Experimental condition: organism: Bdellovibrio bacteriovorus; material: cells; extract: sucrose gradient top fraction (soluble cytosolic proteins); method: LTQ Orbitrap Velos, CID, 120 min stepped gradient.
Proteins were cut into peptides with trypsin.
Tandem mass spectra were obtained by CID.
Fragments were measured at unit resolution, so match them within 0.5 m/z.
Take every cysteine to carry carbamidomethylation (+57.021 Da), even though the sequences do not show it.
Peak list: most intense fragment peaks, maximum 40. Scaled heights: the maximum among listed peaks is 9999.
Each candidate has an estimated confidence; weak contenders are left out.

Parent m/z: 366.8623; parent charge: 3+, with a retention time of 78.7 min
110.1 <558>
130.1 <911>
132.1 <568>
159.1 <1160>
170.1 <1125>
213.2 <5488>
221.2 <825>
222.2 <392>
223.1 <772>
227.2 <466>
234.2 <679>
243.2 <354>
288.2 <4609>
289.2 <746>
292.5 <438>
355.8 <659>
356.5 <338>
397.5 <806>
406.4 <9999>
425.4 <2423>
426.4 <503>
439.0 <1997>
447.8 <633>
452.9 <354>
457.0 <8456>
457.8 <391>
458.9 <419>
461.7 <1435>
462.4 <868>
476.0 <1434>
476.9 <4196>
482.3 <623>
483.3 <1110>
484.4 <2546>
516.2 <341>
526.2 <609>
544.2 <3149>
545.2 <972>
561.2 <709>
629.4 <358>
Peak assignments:
110.1,Imm-H
159.1,Imm-W
213.2,y3++
288.2,y2 or b2
355.8,y6++
397.5,b7-H2O++ or y7-H2O++
406.4,y7++ or b7++
425.4,y3
426.4,y3 13C
457.0,y8++
561.2,b5
Candidate: WTTGDLHLR
How sure: 99%
Other possibilities: none
Modified residues: none
Precursor error: +3.0 ppm
Explained intensity: 55%
Backbone bonds with an ion: 4 of 8
Order not fixed by the main ion series: G4-D5, H7-R9